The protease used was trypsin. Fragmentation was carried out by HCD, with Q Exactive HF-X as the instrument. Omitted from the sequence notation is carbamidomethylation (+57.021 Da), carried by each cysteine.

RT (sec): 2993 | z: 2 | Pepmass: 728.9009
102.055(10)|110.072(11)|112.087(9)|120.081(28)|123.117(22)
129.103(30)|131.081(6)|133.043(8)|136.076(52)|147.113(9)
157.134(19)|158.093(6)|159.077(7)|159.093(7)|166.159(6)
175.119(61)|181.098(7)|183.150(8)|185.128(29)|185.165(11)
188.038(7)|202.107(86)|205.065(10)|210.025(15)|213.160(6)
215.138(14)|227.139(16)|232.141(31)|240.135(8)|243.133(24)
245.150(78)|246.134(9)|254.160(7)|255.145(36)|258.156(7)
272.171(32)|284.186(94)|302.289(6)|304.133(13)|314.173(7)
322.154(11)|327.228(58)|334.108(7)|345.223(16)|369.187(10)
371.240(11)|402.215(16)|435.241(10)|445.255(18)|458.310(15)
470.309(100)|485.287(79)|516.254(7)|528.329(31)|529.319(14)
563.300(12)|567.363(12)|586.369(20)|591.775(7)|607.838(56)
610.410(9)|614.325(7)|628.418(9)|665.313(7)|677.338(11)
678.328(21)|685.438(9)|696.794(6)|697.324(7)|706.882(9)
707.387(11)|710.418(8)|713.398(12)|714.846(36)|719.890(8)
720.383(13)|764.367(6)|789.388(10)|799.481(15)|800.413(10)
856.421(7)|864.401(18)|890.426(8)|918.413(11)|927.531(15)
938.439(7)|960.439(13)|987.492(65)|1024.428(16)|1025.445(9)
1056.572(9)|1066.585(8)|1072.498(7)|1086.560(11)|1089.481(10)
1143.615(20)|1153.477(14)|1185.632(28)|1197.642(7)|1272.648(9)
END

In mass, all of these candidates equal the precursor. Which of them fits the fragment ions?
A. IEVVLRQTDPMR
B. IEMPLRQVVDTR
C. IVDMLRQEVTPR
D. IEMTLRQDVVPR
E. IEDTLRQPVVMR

Answer: D
The number of matched b and y ions is 3 for A, 3 for B, 4 for C, 10 for D and 3 for E.

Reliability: near certain
Identified fragments:
102.055,immonium E
112.087,immonium R-NH3
158.093,y(1)-NH3
175.119,y(1)
215.138,a(2)
243.133,b(2)
254.160,y(2)-H2O
255.145,y(2)-NH3
272.171,y(2)
314.173,internal-DVV
371.240,y(3)
470.309,y(4)
607.838,y(10)²⁺
713.398,y(6)
719.890,parent-H2O²⁺
720.383,parent-NH3²⁺
987.492,b(8)
1086.560,b(9)
1185.632,b(10)
1197.642,y(10)-NH3